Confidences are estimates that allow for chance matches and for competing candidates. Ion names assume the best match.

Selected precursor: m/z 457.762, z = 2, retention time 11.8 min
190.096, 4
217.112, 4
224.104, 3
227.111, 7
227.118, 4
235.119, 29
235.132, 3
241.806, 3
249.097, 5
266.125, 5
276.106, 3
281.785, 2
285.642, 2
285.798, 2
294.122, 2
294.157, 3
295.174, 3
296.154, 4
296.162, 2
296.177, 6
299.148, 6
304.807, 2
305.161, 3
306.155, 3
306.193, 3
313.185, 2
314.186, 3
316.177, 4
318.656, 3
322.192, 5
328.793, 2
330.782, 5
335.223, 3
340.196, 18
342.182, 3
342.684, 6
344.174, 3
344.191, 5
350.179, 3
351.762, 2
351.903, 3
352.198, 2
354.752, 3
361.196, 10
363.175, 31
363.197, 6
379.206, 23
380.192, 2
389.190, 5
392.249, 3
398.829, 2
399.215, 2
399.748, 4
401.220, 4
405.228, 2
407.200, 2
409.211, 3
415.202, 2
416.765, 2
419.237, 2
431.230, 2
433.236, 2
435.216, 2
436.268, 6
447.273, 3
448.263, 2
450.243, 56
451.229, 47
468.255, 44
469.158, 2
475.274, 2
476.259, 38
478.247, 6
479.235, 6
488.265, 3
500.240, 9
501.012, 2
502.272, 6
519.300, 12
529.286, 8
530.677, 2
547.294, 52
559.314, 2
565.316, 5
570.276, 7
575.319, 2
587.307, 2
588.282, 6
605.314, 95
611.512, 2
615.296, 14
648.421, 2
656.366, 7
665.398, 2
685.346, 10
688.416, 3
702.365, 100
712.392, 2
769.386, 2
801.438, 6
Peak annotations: 702.37 = y6, 605.31 = y5, 450.24 = y4-H2O, 547.29 = int(PHQLA), 451.23 = y4-NH3, 468.26 = y4, 476.26 = int(PHQL), 363.18 = int(PHQ), 379.21 = int(HQL), 340.20 = y3, 685.35 = y6-NH3, 227.11 = y2, 801.44 = y7, 588.28 = y5-NH3, 401.22 = y7²⁺, 447.27 = b4, 688.42 = b6, 575.32 = b5, 313.19 = int(QLA)
Best candidate: LVPHQLAH
Reliability: 0.99
Close rivals: none in contention
Backbone bonds with an ion: 6 of 7
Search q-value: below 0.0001
Source protein: Cytochrome c oxidase subunit 5B, mitochondrial (COX5B, P00428)
Protein positions: 122-129
Precursor neutral mass: 913.509 Da
Order not shown by the fragments: A7-H8

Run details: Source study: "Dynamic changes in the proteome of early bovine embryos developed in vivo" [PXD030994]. Organism(s): Bos taurus. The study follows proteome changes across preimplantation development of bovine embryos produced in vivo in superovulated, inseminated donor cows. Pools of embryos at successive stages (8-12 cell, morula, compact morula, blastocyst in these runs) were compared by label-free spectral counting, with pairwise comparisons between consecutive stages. Conditions of this sample: strain: Holstein (donor dams); material: pooled embryos; setting: developed in vivo; time: blastocyst. The protease here was trypsin. The peptides were measured on timsTOF Pro.